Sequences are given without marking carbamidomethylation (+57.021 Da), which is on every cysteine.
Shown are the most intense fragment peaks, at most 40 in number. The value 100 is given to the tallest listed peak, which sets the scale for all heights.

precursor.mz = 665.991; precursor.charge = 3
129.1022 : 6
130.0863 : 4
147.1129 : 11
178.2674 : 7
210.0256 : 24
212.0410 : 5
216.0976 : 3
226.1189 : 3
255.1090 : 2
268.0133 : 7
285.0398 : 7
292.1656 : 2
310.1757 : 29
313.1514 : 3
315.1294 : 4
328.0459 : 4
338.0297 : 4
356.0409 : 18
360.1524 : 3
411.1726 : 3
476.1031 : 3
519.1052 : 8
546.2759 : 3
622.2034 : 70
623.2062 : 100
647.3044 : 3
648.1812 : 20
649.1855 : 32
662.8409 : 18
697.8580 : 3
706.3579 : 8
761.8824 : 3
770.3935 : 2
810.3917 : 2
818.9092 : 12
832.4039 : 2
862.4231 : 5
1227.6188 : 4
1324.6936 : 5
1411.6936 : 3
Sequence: GSQSPQSPPGAQGNWNQKK
Confidence: 90%
Not ruled out: -
PTMs: none | Calculated mass: 1994.9559 Da | Explained intensity: 20% | Neutral mass: 1994.951 Da | Stretches of unproven order: G1-Q3, P9-K18
Peak identities: y12(2+) at 662.84 | y15(2+) at 818.91 | y1 at 147.11 | y13(2+) at 706.36 | y1-H2O at 129.10 | y16(2+) at 862.42 | y12 at 1324.69 | y11 at 1227.62 | y1-NH3 at 130.09 | b4 at 360.15 | y13 at 1411.69 | y14-NH3(2+) at 761.88 | y13-NH3(2+) at 697.86 | b3-H2O at 255.11 | y15-NH3(2+) at 810.39 | y14(2+) at 770.39

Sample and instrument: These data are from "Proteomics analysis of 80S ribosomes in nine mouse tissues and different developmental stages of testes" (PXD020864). In terms of species, the sample is from Mus musculus. Conditions of this sample: material: testis; time: adult; extract: 80S ribosome (monosome) proteins. Proteins were proteolysed with trypsin. MS2 spectra: HCD, acquired on Orbitrap Fusion Lumos.